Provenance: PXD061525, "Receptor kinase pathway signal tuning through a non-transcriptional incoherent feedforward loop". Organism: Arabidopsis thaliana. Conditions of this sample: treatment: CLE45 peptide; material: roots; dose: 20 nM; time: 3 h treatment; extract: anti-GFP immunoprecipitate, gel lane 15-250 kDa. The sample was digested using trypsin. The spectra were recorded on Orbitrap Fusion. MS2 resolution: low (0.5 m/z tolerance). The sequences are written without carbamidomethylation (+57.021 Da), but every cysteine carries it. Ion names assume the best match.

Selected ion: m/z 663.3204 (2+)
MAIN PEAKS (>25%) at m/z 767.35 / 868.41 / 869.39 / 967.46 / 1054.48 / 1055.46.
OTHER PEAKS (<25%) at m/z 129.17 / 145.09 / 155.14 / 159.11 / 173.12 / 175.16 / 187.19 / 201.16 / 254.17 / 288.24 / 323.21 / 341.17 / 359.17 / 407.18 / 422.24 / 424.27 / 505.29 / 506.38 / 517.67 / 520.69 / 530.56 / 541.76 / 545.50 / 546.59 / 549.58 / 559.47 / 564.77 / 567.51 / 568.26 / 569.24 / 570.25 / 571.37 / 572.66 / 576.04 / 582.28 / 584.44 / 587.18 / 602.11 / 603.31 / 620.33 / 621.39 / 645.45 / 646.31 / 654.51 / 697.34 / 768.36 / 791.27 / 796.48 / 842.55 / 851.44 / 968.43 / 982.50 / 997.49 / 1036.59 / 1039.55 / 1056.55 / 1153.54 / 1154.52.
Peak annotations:
y1 +R 175.16
y4 +NSE 505.29
y5 +D 620.33
y6 +F 767.35
y7 +T 868.41
y8 +V 967.46
y9 +S 1054.48
y10 +V 1153.54
b2 +AT 173.12
b4 +VS 359.17
b6 +VT 559.47
y5-NH3 603.31
y7-NH3 851.44
y9-H2O 1036.59
b2-H2O 155.14
b3-H2O 254.17
b4-H2O 341.17
a2 145.09
precursor-H2O++ 654.51
y4 isotope 506.38
y5 isotope 621.39
y6 isotope 768.36
y7 isotope 869.39
y8 isotope 968.43
y9 isotope 1055.46
Rank 1: ATVSVTFDNSER (99%)
Formula: C55H88N16O22; Intensity explained: 63%; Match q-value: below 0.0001; Precursor neutral mass: 1324.626 Da; Order taken from the database: A1-T2, N9-E11